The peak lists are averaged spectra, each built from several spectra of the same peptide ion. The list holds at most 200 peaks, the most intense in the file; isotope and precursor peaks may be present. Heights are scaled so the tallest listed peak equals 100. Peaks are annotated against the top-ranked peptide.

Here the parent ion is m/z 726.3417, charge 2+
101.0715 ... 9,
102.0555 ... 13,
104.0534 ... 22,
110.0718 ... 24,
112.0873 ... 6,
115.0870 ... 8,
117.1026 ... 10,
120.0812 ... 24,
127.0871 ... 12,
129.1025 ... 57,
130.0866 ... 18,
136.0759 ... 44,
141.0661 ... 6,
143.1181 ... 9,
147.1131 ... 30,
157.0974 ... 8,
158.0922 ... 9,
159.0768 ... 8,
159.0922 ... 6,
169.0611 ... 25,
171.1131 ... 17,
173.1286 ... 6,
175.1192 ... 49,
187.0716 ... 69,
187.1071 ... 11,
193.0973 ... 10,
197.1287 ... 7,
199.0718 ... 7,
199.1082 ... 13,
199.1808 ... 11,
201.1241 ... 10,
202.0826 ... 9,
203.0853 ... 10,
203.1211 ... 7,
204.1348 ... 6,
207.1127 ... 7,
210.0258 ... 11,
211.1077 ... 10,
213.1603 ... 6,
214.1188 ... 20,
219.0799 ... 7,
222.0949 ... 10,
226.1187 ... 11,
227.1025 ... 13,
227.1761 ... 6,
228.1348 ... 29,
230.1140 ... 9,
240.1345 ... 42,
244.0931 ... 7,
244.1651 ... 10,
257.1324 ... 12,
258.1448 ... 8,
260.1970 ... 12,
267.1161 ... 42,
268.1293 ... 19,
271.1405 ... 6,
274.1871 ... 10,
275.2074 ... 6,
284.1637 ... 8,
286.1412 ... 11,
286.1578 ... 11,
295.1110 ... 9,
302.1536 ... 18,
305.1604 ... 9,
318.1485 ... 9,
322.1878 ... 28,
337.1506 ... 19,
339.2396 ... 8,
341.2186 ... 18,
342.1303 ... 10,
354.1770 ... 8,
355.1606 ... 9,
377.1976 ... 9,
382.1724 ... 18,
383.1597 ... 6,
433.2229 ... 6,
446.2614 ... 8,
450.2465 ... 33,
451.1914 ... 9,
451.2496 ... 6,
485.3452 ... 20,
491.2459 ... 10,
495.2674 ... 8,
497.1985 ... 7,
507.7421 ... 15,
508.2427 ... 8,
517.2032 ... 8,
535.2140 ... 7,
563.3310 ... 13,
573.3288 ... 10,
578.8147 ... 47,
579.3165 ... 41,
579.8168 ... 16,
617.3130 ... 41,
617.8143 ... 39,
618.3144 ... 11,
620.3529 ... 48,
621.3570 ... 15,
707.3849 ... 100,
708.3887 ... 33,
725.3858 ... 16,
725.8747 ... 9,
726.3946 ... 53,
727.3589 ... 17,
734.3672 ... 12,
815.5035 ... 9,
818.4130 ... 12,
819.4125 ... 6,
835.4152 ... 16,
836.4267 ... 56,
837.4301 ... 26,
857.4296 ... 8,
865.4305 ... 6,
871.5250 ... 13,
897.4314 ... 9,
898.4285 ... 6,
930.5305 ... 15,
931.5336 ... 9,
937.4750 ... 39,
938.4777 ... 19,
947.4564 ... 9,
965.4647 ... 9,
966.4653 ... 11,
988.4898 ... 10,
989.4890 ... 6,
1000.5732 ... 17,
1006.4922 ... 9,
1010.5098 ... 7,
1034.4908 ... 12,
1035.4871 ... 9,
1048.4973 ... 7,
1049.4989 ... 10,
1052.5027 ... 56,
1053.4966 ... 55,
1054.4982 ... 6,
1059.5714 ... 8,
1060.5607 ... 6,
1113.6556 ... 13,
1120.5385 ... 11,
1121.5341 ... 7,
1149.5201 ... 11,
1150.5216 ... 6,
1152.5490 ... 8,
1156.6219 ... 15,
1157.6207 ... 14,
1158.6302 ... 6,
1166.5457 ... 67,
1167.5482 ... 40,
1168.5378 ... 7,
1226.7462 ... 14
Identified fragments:
mz,ion
175.1192,y1 +R
322.1878,y2 +F
450.2465,y3 +Q
563.3310,y4 +L
620.3529,y5 +G
707.3849,y6 +S
836.4267,y7 +E
937.4750,y8 +T
1052.5027,y9 +S(fo)
1166.5457,y10 +N
187.0716,b2 +EG
286.1412,b3 +V
158.0922,y1-NH3
305.1604,y2-NH3
433.2229,y3-NH3
818.4130,y7-H2O
1034.4908,y9-H2O
1149.5201,y10-NH3
169.0611,b2-H2O
268.1293,b3-H2O
382.1724,b4-H2O
383.1597,b4-NH3
497.1985,b5-H2O
102.0555,a1
159.0768,a2
258.1448,a3
271.1405,GVN internal
101.0715,imm(Q)
112.0873,imm(R-NH3)
120.0812,imm(F)
451.2496,y3 isotope
621.3570,y5 isotope
708.3887,y6 isotope
819.4125,y7-H2O isotope
837.4301,y7 isotope
938.4777,y8 isotope
1035.4871,y9-H2O isotope
1053.4966,y9 isotope
1054.4982,y9 2nd isotope
1150.5216,y10-NH3 isotope
1167.5482,y10 isotope
1168.5378,y10 2nd isotope
Sequence: EGVNS(fo)TESGLQFR (0.85); EGVNST(fo)ESGLQFR (0.10)
The fragments leave the site open.
PTMs: formylation on S5 | Elemental formula: C60H94N18O24 | Calculated monoisotopic mass: 1450.6688 Da | Backbone bonds with an ion: 11 of 12 | Protein: FKBP-type 22 kDa peptidyl-prolyl cis-trans isomerase (fklB, P0A9L3)

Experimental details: organism=Escherichia coli. Fragmentation by HCD.